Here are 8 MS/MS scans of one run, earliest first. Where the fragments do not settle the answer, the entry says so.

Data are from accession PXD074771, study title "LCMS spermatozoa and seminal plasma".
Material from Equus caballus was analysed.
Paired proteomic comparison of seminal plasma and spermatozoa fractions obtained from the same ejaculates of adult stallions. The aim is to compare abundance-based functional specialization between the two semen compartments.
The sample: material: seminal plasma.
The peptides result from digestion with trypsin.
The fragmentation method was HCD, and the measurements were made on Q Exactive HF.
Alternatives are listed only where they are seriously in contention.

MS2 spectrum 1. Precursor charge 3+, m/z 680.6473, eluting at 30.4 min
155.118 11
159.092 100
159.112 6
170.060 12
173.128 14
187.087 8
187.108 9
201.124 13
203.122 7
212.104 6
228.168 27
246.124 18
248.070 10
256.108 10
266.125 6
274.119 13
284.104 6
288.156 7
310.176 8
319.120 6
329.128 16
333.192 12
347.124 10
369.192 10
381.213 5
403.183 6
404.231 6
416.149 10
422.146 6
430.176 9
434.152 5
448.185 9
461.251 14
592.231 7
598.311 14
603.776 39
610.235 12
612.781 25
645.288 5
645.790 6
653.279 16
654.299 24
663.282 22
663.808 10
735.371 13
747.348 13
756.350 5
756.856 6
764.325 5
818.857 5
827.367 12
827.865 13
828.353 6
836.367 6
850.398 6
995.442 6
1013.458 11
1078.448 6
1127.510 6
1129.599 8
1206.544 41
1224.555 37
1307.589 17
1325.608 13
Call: unassigned

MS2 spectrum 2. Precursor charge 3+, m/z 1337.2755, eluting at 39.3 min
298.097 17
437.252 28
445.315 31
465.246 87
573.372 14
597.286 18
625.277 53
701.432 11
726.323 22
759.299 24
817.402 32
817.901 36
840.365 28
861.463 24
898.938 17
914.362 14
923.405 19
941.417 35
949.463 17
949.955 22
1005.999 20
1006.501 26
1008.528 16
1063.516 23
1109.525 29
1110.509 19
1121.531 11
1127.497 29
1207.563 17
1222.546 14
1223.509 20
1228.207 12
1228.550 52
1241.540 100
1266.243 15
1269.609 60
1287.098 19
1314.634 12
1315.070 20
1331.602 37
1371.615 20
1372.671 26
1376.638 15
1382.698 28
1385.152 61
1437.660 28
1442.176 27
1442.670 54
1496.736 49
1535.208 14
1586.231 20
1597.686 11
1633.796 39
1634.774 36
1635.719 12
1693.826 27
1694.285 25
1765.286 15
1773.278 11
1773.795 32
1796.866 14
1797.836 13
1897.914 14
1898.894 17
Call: DVLHC(cam)TNTWNPVC(cam)ATDDITYHNIC(cam)TFC(cam)QQK(cam)LK (confidence 65%) / DVLHC(cam)TNTWNPVC(cam)ATDDITYHNIC(cam)TFC(cam)QQKLK(cam) (confidence 5%)
Assigned peaks (first sequence): {"internal HC(cam)": 298.097, "a4": 437.252, "y3": 445.315, "b4": 465.246, "y4": 573.372, "a5": 597.286, "b5": 625.277, "y5": 701.432, "b6": 726.323, "y12++": 817.402, "y12++ iso1": 817.901, "b7": 840.365, "y6": 861.463, "y13++": 898.938, "b8-H2O": 923.405, "b8": 941.417, "y14++": 949.463, "y15++": 1005.999, "y15++ iso1": 1006.501, "y7": 1008.528, "y16++": 1063.516, "b9": 1127.497, "b10": 1241.540, "y9": 1269.609, "y20++": 1287.098, "precursor-NH3+++": 1331.602, "y22-NH3++": 1376.638, "y10": 1382.698, "y22++": 1385.152, "b12": 1437.660, "y23++": 1442.176, "y23++ iso1": 1442.670, "y11": 1496.736, "y24++": 1535.208, "b13": 1597.686, "y12": 1633.796, "y28++": 1773.278, "y13": 1796.866, "y14": 1897.914}

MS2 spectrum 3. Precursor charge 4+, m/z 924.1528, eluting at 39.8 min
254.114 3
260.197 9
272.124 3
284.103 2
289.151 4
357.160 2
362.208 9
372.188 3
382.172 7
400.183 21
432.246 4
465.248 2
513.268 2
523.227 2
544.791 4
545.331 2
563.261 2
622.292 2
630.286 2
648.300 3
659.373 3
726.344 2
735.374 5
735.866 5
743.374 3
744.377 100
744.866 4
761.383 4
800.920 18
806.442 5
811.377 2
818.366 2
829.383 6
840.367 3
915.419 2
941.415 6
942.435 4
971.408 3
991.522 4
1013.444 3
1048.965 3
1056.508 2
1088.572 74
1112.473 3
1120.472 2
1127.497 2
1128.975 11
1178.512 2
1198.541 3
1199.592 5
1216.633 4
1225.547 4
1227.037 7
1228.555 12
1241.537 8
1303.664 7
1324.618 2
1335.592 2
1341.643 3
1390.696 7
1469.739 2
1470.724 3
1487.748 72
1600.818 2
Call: DVLHC(cam)TNTWNPVC(cam)ATD(-h2o)DITYHNIC(cam)TFC(cam)QQK (confidence 10%) / DVLHC(cam)TNTWNPVC(cam)ATDD(-h2o)ITYHNIC(cam)TFC(cam)QQK (confidence 10%) / DVLHC(cam)TNTWNPVC(cam)ATDDIT(-h2o)YHNIC(cam)TFC(cam)QQK (confidence 10%) / DVLHC(cam)TNTWNPVC(cam)AT(-h2o)DDITYHNIC(cam)TFC(cam)QQK (confidence 10%)
Assigned peaks (first sequence): {"b4": 465.248, "y4": 563.261, "y6": 811.377, "y20+++": 818.366, "b7": 840.367, "b8": 941.415, "y7": 971.408, "y16++": 1013.444, "y17++": 1048.965, "y18-NH3++": 1120.472, "b9": 1127.497, "y18++": 1128.975, "y19++": 1178.512, "y9": 1198.541, "y20++": 1227.037, "b10": 1241.537, "y10": 1335.592}

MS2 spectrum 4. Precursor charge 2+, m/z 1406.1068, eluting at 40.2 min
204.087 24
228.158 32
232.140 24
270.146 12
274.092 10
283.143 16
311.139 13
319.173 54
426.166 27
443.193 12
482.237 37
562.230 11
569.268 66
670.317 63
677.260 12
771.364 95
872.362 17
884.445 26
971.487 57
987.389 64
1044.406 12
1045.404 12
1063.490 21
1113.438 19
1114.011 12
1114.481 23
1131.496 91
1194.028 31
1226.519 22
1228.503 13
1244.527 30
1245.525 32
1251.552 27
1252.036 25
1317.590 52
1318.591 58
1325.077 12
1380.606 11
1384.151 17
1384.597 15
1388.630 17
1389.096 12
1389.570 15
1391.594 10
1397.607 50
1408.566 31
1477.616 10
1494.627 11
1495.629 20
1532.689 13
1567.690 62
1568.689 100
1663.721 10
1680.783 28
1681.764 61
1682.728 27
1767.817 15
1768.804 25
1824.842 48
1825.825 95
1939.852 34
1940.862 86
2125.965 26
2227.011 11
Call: YFDC(cam)TK(cam)DGSLYSWC(cam)SLTTSYSGR (confidence 75%)
Assigned peaks: {"y2": 232.140, "a2": 283.143, "b2": 311.139, "y3": 319.173, "b3": 426.166, "y4": 482.237, "internal DC(cam)TK(cam)": 562.230, "y5": 569.268, "y6": 670.317, "y7": 771.364, "b6": 872.362, "y8": 884.445, "y9": 971.487, "b7": 987.389, "b8": 1044.406, "b8 iso1": 1045.404, "b9-H2O": 1113.438, "y10-NH3": 1114.481, "b10-H2O": 1226.519, "b10": 1244.527, "b10 iso1": 1245.525, "y11": 1317.590, "y11 iso1": 1318.591, "b11-H2O": 1389.570, "precursor-NH3++": 1397.607, "b12": 1494.627, "y13": 1567.690, "y13 iso1": 1568.689, "y14": 1680.783, "y15": 1767.817, "y16": 1824.842, "y17": 1939.852}

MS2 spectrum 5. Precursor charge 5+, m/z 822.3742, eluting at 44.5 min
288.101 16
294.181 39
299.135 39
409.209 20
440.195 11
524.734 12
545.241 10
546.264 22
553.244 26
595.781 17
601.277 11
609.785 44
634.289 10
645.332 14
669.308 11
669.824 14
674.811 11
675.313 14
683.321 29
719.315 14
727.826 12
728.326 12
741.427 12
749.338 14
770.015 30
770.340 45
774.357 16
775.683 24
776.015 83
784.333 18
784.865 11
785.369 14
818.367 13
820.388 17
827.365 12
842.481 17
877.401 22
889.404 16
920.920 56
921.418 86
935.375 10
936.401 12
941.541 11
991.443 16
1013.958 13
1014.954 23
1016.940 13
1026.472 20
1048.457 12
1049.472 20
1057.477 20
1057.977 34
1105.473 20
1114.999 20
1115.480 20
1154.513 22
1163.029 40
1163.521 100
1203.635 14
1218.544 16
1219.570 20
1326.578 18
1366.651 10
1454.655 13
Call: AVGTMK(cam)C(cam)GENLFMSSIPNSWSDAIQNWHDEVHDFK (confidence 65%) / AVGTMKC(cam)GE(cam)NLFMSSIPNSWSDAIQNWHDEVHDFK (confidence 5%)
Assigned peaks (first sequence): {"y2": 294.181, "internal PNS": 299.135, "y3": 409.209, "y4": 546.264, "b10++": 553.244, "b11-NH3++": 601.277, "b11++": 609.785, "b6": 645.332, "b12-NH3++": 674.811, "b12-NH3++ iso1": 675.313, "b12++": 683.321, "y11-NH3++": 719.315, "y11++": 727.826, "y11++ iso1": 728.326, "y19+++": 775.683, "b15-NH3++": 827.365, "y14++": 877.401, "y7": 889.404, "y15++": 920.920, "y15++ iso1": 921.418, "b9": 991.443, "y16++": 1013.958, "y8": 1026.472, "y17-H2O++": 1048.457, "y17++": 1057.477, "y17++ iso1": 1057.977, "b10": 1105.473, "y19-NH3++": 1154.513, "y19++": 1163.029, "b11": 1218.544, "y20++": 1219.570, "y10": 1326.578, "y11": 1454.655}

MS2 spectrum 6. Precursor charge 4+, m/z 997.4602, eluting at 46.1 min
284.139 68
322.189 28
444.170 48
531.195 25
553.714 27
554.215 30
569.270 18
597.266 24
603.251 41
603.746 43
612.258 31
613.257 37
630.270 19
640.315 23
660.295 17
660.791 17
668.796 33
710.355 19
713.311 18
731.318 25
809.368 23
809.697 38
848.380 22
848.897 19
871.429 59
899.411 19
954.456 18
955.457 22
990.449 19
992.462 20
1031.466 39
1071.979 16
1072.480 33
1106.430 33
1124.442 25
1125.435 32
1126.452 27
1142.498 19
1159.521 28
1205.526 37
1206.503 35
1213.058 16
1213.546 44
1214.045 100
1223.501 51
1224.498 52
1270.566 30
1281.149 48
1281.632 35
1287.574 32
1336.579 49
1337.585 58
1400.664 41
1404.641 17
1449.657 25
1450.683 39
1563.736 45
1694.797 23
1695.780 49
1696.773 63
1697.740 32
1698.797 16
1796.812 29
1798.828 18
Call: TYHTC(cam)TTDGSVLLIPWC(cam)SVTPDYDLHGAWK(cam)YC(cam)I (confidence 40%)
Assigned peaks: {"internal PWC(cam)": 444.170, "b10-H2O++": 553.714, "b10-H2O++ iso1": 554.215, "b11-H2O++": 603.251, "b11++": 612.258, "internal PWC(cam)SV": 630.270, "y4": 640.315, "b12++": 668.796, "internal PWC(cam)SVT": 731.318, "y5-NH3": 809.368, "y7": 954.456, "b10-H2O": 1106.430, "b10": 1124.442, "y19++": 1213.058, "b11": 1223.501, "b11 iso1": 1224.498, "b12": 1336.579, "b12 iso1": 1337.585, "b13": 1449.657, "y13": 1694.797}

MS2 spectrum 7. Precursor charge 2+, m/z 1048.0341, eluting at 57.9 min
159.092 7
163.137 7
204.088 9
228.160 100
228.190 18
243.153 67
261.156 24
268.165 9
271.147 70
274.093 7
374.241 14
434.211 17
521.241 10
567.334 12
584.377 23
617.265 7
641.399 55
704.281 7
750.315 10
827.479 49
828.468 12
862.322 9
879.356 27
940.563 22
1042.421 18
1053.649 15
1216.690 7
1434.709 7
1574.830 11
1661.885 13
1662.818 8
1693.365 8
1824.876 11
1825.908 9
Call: (+26)-MLYSNDEYLIWGPLINK (confidence 90%)
Assigned peaks: {"immonium W": 159.092, "a2": 243.153, "y2": 261.156, "internal GPL": 268.165, "b2": 271.147, "y3": 374.241, "b3": 434.211, "b4": 521.241, "y5": 584.377, "y6": 641.399, "b6": 750.315, "y7": 827.479, "b7-NH3": 862.322, "b7": 879.356, "y8": 940.563, "b8": 1042.421, "y9": 1053.649, "y13": 1574.830}

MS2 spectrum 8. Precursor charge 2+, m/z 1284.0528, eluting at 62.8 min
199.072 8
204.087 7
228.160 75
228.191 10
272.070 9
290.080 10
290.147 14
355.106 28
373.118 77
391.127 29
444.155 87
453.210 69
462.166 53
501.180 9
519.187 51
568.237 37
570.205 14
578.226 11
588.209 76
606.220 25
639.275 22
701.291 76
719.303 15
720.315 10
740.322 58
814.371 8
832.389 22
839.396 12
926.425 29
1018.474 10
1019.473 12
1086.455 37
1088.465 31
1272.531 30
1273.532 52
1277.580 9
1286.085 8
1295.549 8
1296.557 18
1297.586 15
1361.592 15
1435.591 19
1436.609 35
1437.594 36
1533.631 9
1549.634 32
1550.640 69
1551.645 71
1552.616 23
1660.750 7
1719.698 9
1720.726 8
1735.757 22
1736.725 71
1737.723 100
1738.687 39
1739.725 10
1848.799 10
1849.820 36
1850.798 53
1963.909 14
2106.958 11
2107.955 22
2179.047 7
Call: (fo)-C(cam)TTAGSLLWNYWC(cam)SVTADYDR (confidence 90%)
Assigned peaks: {"b2-H2O": 272.070, "b2": 290.080, "y2": 290.147, "b3-H2O": 373.118, "b3": 391.127, "b4-H2O": 444.155, "y3": 453.210, "b4": 462.166, "b5-H2O": 501.180, "b5": 519.187, "y4": 568.237, "a6": 578.226, "b6-H2O": 588.209, "b6": 606.220, "y5": 639.275, "b7-H2O": 701.291, "b7": 719.303, "y6": 740.322, "b8-H2O": 814.371, "b8": 832.389, "y7": 839.396, "y8": 926.425, "b9": 1018.474, "b9 iso1": 1019.473, "y9": 1086.455, "y10": 1272.531, "y11": 1435.591, "y12": 1549.634, "y14": 1848.799}